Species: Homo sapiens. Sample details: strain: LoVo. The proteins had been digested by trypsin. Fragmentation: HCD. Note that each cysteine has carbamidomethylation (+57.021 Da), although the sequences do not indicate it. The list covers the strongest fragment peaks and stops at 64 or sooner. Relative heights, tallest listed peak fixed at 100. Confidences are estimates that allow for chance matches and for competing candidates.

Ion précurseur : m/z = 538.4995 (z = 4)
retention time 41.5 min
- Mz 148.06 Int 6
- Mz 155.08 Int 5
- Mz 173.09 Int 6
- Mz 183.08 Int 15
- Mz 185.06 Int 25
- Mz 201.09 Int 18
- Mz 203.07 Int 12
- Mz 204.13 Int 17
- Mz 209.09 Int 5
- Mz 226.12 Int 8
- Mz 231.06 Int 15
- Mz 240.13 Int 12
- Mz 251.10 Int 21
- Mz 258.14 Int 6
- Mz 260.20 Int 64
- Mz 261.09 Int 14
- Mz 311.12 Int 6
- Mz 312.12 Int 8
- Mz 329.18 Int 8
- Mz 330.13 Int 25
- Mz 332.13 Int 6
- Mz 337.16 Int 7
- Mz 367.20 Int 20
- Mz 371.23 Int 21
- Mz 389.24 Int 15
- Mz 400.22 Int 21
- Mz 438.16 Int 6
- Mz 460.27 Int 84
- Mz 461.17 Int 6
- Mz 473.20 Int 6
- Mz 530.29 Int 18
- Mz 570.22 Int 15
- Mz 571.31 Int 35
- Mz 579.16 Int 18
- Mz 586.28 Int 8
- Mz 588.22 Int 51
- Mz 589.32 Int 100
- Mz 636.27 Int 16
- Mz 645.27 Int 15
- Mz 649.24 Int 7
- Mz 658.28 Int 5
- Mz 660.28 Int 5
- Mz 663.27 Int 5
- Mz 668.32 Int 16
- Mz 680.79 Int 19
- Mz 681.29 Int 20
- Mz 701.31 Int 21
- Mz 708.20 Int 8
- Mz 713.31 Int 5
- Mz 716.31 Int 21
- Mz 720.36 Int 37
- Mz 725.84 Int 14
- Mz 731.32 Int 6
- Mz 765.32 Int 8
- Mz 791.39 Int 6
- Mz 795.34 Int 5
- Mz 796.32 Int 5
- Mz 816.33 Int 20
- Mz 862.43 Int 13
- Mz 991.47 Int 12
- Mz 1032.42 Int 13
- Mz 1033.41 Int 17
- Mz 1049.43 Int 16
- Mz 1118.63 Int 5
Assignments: {"260.20": "y2 +IK", "389.24": "y3 +E", "460.27": "y4 +A", "589.32": "y5 +E", "720.36": "y6 +M", "791.39": "y7 +A", "862.43": "y8 +A", "991.47": "y9 +E", "668.32": "y12 2+ +SEK", "725.84": "y13 2+ +D", "231.06": "b2 +DD", "473.20": "b4 +NK", "588.22": "b5 +D", "701.31": "b6 +I", "816.33": "b7 +D", "1032.42": "b9 +SE", "645.27": "b11 2+ +KE", "680.79": "b12 2+ +A", "716.31": "b13 2+ +A", "371.23": "y3-H2O", "571.31": "y5-H2O", "570.22": "b5-H2O", "636.27": "b11-H2O 2+", "203.07": "a2", "173.09": "EA-CO internal", "183.08": "EA-H2O internal", "201.09": "EA internal", "240.13": "EK-H2O internal", "258.14": "EK internal", "261.09": "ME internal", "312.12": "EAE-H2O internal", "329.18": "KEA internal", "330.13": "EAE internal", "332.13": "AME internal", "400.22": "KEAA internal", "461.17": "MEAE internal", "681.29": "b12 2+ isotope"}
Candidate peptides:
- DDNKDIDSEKEAAMEAEIK - high
PTMs: none
Elemental formula: C87H143N23O38S
Share of listed intensity explained: 75%
Backbone bonds with an ion: 14 of 18